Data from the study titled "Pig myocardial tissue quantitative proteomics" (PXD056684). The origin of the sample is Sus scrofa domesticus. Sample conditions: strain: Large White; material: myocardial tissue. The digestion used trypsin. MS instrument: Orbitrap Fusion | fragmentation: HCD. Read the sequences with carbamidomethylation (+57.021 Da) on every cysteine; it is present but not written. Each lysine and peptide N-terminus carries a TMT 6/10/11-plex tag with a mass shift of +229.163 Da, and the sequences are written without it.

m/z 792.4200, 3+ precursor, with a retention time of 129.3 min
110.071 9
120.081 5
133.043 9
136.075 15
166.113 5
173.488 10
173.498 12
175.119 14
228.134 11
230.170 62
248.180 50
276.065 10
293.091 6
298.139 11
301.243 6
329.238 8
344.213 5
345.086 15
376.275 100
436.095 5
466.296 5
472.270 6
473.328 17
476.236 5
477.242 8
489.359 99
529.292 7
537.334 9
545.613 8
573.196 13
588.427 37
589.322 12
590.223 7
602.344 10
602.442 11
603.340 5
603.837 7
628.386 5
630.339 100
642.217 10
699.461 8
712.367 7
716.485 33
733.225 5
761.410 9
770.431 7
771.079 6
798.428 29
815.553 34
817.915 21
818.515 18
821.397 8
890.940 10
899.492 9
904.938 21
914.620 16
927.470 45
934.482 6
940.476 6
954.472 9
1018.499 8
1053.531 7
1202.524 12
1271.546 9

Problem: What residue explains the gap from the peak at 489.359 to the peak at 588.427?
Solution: The separation is 99.068, consistent with valine (V) at residue mass 99.068.

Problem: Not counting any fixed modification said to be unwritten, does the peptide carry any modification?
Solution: No modifications to list.

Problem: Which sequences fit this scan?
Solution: NQGTPAECDCVVVQVLK, very high, 99%

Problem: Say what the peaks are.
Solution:
- 376.28: y1
- 489.36: y2
- 588.43: y3
- 716.49: y4
- 815.55: y5
- 914.62: y6
- 344.21: b1
- 472.27: b2
- 529.29: b3
- 630.34: b4
- 798.43: b6
- 927.47: b7
- 1202.52: b9
- 699.46: y4-NH3
- 602.34: a4
- 770.43: a6
- 228.13: VQ internal
- 276.07: CD internal
- 298.14: PAE internal
- 436.10: CDC internal
- 573.20: PAECD internal
- 733.23: PAECDC internal
- 133.04: immonium C(cam)
- 230.17: cleaved tag